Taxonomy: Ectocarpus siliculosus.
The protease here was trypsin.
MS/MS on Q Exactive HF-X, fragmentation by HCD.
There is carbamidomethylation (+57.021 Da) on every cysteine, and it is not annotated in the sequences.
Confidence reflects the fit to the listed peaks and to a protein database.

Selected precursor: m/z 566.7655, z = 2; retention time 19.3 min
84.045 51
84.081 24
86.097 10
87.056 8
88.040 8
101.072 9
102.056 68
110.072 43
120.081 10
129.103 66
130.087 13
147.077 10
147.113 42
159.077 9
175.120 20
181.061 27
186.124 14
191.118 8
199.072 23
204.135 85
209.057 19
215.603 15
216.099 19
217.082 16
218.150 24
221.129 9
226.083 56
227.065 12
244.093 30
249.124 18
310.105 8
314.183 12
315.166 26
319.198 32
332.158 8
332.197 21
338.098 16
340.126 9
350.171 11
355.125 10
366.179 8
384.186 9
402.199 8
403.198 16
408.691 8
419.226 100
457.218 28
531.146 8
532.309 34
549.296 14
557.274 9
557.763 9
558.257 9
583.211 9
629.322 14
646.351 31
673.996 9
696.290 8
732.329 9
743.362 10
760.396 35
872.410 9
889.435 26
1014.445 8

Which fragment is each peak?
147.113: y1
204.135: y2
332.197: y3
419.226: y4
532.309: y5
646.351: y6
760.396: y7
889.435: y8
244.093: b2
129.103: y1-H2O
130.087: y1-NH3
186.124: y2-H2O
314.183: y3-H2O
315.166: y3-NH3
402.199: y4-NH3
629.322: y6-NH3
872.410: y8-NH3
226.083: b2-H2O
227.065: b2-NH3
355.125: b3-H2O
583.211: b5-H2O
696.290: b6-H2O
102.056: a1
216.099: a2
557.763: precursor-H2O^2
558.257: precursor-NH3^2
84.045: Imm-E-H2O
84.081: Imm-K-NH3
86.097: Imm-L/I
87.056: Imm-N
101.072: Imm-Q

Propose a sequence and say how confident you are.
ENENNLSQGK, 99%

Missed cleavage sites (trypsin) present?
Zero.